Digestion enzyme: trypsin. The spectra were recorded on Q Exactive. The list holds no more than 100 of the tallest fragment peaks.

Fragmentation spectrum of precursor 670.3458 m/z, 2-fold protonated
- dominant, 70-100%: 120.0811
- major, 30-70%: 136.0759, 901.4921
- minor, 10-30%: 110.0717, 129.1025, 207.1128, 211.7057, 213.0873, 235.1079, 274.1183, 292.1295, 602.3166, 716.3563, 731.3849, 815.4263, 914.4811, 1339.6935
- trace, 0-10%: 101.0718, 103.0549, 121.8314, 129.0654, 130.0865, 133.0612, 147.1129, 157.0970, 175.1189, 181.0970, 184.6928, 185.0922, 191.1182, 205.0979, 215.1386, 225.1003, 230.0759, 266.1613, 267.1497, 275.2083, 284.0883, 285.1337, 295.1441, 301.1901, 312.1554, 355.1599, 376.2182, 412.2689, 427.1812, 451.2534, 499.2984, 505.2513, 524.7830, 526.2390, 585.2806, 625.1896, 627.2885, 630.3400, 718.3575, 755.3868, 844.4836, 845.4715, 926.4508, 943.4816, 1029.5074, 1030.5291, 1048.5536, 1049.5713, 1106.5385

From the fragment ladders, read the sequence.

The precursor's neutral mass is 1338.677 Da, given m/z 670.3458 and charge 2+.

The y ions, taken from the C-terminus, build up from water plus a proton (19.018):
y1 147.1129: +128.0951 = K
y2 275.2083: +128.0954 = K
y3 412.2689: +137.0606 = H
y4 499.2984: +87.0295 = S
y5 630.3400: +131.0416 = M
y6 731.3849: +101.0449 = T
y7 844.4836: +113.0987 = L/I
y8 901.4921: +57.0085 = G
y9 1048.5536: +147.0615 = F
Spacing between the final y ion and MH+: 291.13 = a gap that may be Q + Y (this step gives no order)

Putting the steps together: (291.13 Da)FGLTMSHKK. This is not a full sequence. Leu and Ile weigh the same, so both are written L.

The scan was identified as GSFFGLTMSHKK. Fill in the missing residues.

291.13 = GSF (calculated 291.122)
Calculated mass 1338.675 Da; observed 1338.677 Da.

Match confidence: confident
Fragment assignments: Imm-F (120.0811); y8 (901.4921); int(SF-CO) (207.1128); b3-H2O (274.1183); y1-H2O (129.1025); b3 (292.1295); y6 (731.3849); int(SF) (235.1079); Imm-H (110.0717); y9 (1048.5536); y1 (147.1129); int(FF-CO) (267.1497); y1-NH3 (130.0865); int(LT) (215.1386); int(HK) (266.1613); y9^2 (524.7830); y4 (499.2984); y3 (412.2689); y2 (275.2083); y7 (844.4836); y5 (630.3400); y8^2 (451.2534); int(FF) (295.1441); int(SH) (225.1003); int(FG) (205.0979)